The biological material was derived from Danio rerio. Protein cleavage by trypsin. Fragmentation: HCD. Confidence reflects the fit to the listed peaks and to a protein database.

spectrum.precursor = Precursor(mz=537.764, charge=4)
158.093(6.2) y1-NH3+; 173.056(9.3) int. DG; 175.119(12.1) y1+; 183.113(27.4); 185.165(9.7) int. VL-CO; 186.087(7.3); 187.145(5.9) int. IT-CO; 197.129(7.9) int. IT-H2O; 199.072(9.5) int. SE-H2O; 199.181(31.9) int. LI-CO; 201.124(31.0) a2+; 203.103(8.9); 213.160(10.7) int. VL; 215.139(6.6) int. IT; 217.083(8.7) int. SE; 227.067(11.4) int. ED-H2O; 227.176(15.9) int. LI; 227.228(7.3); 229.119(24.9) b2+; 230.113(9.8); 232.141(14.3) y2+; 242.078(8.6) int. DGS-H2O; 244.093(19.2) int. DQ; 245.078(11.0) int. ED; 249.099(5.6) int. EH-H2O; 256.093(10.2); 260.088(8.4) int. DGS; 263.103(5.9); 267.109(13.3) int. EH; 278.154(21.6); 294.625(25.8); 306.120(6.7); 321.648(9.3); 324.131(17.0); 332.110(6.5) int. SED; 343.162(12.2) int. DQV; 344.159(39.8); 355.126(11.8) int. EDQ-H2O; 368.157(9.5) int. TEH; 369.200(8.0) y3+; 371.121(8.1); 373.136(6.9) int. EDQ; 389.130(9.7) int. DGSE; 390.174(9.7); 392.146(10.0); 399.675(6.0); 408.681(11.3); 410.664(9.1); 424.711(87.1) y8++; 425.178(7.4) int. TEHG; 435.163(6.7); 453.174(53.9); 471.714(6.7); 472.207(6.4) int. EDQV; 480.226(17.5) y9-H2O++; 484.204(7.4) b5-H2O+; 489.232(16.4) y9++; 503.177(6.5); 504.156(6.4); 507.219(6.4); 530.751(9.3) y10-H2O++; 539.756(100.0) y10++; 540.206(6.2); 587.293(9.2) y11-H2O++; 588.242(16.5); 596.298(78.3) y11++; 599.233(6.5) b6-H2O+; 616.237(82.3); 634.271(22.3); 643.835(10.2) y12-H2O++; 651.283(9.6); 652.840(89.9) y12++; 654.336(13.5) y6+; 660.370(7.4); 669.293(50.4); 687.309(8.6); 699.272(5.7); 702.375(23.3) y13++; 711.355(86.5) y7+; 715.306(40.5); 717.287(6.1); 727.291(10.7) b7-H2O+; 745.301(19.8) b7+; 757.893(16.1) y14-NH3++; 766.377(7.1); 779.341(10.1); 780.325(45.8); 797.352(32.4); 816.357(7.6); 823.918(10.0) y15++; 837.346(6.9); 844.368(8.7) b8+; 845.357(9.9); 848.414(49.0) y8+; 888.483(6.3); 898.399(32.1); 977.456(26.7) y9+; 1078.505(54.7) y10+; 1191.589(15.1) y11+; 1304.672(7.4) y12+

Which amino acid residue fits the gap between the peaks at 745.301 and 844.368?
A difference of 99.067 is observed; it matches valine (V), residue mass 99.068.

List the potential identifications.
LDGSEDQVLITEHGDLGHGR
Match probability: 99%
Probable second peptide in the scan: ADHEYVTQEDFMK, charge 3, m/z 538.24; its peaks: y2+ 278.154, b3+ 324.131, b4+ 453.174, b5+ 616.237, y5+ 669.293, b6+ 715.306, y6+ 797.352, b7+ 816.357, y7+ 898.399